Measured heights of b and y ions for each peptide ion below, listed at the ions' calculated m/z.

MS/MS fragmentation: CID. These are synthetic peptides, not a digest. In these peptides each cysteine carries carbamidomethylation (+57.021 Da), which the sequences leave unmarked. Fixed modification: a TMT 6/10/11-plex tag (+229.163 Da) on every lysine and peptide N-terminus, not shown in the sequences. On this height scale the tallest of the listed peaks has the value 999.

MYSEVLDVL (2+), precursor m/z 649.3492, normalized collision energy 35
839.417 375 (b5)
952.501 250 (b6)
1067.528 999 (b7)

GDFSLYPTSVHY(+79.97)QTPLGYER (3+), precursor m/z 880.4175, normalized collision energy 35
287.192 20 (b1)
304.162 70 (y2)
319.169 50 (y5^2+)
367.695 10 (y6^2+)
402.219 200 (b2)
418.219 30 (y7^2+)
467.225 50 (y3)
482.248 20 (y8^2+)
524.246 140 (y4)
549.287 80 (b3)
603.763 50 (y9^2+)
636.319 240 (b4)
637.330 110 (y5)
672.293 599 (y10^2+)
717.367 290 (b11^2+)
721.827 280 (y11^2+)
734.383 809 (y6)
749.403 679 (b5)
765.343 350 (y12^2+)
815.867 380 (y13^2+)
835.431 450 (y7)
838.882 569 (b12^2+)
864.393 909 (y14^2+)
902.911 360 (b13^2+)
912.466 999 (b6)
945.925 270 (y15^2+)
953.435 160 (b14^2+)
963.489 320 (y8)
1001.961 100 (b15^2+)
1009.519 60 (b7)
1045.983 70 (y17^2+)
1058.503 130 (b16^2+)
1087.014 100 (b17^2+)
1110.567 230 (b8)
1119.517 160 (y18^2+)
1168.546 60 (b18^2+)
1177.031 60 (y19^2+)
1197.599 130 (b9)
1206.519 480 (y9)
1233.067 170 (b19^2+)
1296.667 230 (b10)
1343.578 270 (y10)
1433.726 30 (b11)
1442.646 60 (y11)
1529.678 50 (y12)
1630.726 10 (y13)
1727.779 60 (y14)
1804.814 10 (b13)

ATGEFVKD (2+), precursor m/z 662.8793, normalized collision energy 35
301.207 120 (b1)
402.255 70 (b2)
459.276 40 (b3)
491.303 180 (y2)
588.319 230 (b4)
590.371 90 (y3)
596.361 999 (b7^2+)
735.387 110 (b5)
737.440 230 (y4)
834.456 130 (b6)
866.482 40 (y5)
923.504 130 (y6)
1024.551 180 (y7)

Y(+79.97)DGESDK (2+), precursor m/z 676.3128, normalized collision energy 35
354.192 30 (y4^2+)
376.276 809 (y1)
382.703 10 (y5^2+)
473.200 180 (b1)
491.303 130 (y2)
578.335 320 (y3)
588.227 819 (b2)
645.248 999 (b3)
707.377 40 (y4)
764.399 569 (y5)
774.291 200 (b4)
861.323 40 (b5)
879.426 140 (y6)
976.350 599 (b6)

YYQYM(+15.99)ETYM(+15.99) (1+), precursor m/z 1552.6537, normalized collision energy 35
556.297 70 (b2)
684.355 280 (b3)
847.419 370 (b4)
869.306 30 (y6)
994.454 200 (b5)
997.364 20 (y7)
1123.497 450 (b6)
1160.427 430 (y8)
1224.544 609 (b7)
1387.608 999 (b8)

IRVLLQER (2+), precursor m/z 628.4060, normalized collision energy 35
343.254 54 (b1)
412.800 27 (b5^2+)
457.283 81 (y7^2+)
476.829 81 (b6^2+)
499.355 81 (b2)
541.350 243 (b7^2+)
545.304 27 (y4)
598.424 999 (b3)
658.388 54 (y5)
711.508 27 (b4)
757.457 135 (y6)
824.592 54 (b5)
952.651 81 (b6)
1081.693 486 (b7)

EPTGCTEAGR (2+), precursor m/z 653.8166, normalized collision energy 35
303.178 150 (y3)
359.213 430 (b1)
432.220 10 (y4)
456.266 30 (b2)
474.714 20 (y9^2+)
533.268 30 (y5)
557.313 60 (b3)
614.335 60 (b4)
693.298 20 (y6)
750.320 60 (y7)
774.365 70 (b5)
851.368 30 (y8)
875.413 40 (b6)
948.420 999 (y9)
1004.456 240 (b7)
1075.493 60 (b8)
1132.514 80 (b9)

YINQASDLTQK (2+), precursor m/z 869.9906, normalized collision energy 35
376.276 210 (y1)
393.234 370 (b1)
504.334 170 (y2)
506.318 270 (b2)
605.382 270 (y3)
620.361 250 (b3)
718.466 999 (y4)
748.419 360 (b4)
819.456 310 (b5)
833.493 170 (y5)
906.488 110 (b6)
920.525 370 (y6)
991.562 380 (y7)
1021.515 949 (b7)
1119.621 130 (y8)
1134.599 180 (b8)
1233.664 450 (y9)
1235.647 150 (b9)
1346.748 310 (y10)
1363.706 110 (b10)

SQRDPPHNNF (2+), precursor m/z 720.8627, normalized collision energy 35
280.129 20 (y2)
314.646 20 (y5^2+)
317.202 30 (b1)
394.172 40 (y3)
420.685 20 (y7^2+)
445.261 120 (b2)
455.751 20 (b6^2+)
524.280 150 (b7^2+)
531.231 480 (y4)
562.765 50 (y9^2+)
581.302 370 (b8^2+)
601.362 240 (b3)
628.284 450 (y5)
638.323 619 (b9^2+)
716.389 999 (b4)
725.337 170 (y6)
813.442 60 (b5)
840.363 60 (y7)
910.494 40 (b6)
996.465 20 (y8)
1047.553 30 (b7)
1124.523 20 (y9)

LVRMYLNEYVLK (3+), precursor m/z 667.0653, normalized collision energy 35
343.254 111 (b1)
376.276 555 (y1)
489.360 999 (y2)
560.331 333 (b7^2+)
588.428 444 (y3)
624.852 999 (b8^2+)
635.866 222 (y8^2+)
706.384 777 (b9^2+)
751.492 444 (y4)
755.918 777 (b10^2+)
812.460 333 (b11^2+)
828.971 222 (y11^2+)